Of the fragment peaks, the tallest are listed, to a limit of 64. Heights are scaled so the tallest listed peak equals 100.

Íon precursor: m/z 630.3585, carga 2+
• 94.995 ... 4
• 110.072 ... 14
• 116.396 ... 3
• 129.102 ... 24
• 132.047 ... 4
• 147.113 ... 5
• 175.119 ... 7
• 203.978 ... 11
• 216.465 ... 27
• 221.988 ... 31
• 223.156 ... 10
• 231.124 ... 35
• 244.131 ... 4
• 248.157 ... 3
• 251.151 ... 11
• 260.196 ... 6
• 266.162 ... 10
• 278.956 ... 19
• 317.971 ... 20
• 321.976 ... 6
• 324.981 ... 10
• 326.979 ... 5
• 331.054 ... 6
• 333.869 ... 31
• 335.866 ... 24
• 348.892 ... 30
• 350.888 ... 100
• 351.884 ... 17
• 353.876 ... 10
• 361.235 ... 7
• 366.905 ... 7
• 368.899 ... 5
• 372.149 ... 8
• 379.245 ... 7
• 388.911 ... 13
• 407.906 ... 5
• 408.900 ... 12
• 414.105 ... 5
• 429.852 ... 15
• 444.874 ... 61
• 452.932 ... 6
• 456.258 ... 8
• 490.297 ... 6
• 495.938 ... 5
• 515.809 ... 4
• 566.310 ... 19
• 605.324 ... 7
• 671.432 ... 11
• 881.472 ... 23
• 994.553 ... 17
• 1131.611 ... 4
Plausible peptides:
- KHIYIDKNTK (99%)
Mods: none | Precursor error: -0.7 ppm | Matched intensity: 20% | Cleavages seen: 7 of 9 | Protein match: Succinate--CoA ligase [ADP/GDP-forming] subunit alpha, mitochondrial (Suclg1, Q9WUM5) | Measured neutral mass: 1258.702 Da
Interpreted peaks:
110.072 → imm(H)
129.102 → y1-H2O
147.113 → y1
248.157 → y2
266.162 → b2
361.235 → b3-H2O
379.245 → b3
490.297 → y4
566.310 → y9++
605.324 → y5
881.472 → y7
994.553 → y8
1131.611 → y9

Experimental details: The biological material was derived from Mus musculus. Conditions of this sample: strain: C57BL/6; material: jejunum enterocytes. The enzyme used for digestion was trypsin. Fragmentation type: HCD.